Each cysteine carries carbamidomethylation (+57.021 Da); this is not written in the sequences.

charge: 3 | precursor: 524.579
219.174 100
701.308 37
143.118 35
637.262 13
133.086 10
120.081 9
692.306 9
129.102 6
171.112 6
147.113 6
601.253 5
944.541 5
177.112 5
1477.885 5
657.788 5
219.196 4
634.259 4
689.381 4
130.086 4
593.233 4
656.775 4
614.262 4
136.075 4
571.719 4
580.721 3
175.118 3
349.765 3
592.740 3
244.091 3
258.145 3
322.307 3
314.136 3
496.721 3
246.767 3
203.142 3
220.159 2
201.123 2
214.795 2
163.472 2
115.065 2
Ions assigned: 701.308: y11++; 143.118: a2; 692.306: y11-H2O++; 129.102: y1-H2O; 171.112: b2; 147.113: y1; 601.253: y9++; 657.788: y10++; 130.086: y1-NH3; 592.740: y9-NH3++; 258.145: b3
Interpretation: GISLNMEQWSQLK with a calcium ion in place of two protons (+37.947 Da) (unlocalised)
Estimated confidence: about even, 40%
Also possible: other (about even, 60%)

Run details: The sample comes from Mus musculus. Conditions of this sample: material: retina; genotype: wild type; health: healthy; time: postnatal day 38; setting: dark rearing to postnatal day 28, then cyclic light rearing for 9 days; sex: female. Digestion enzyme: trypsin. Fragmentation: HCD; instrument: Q Exactive.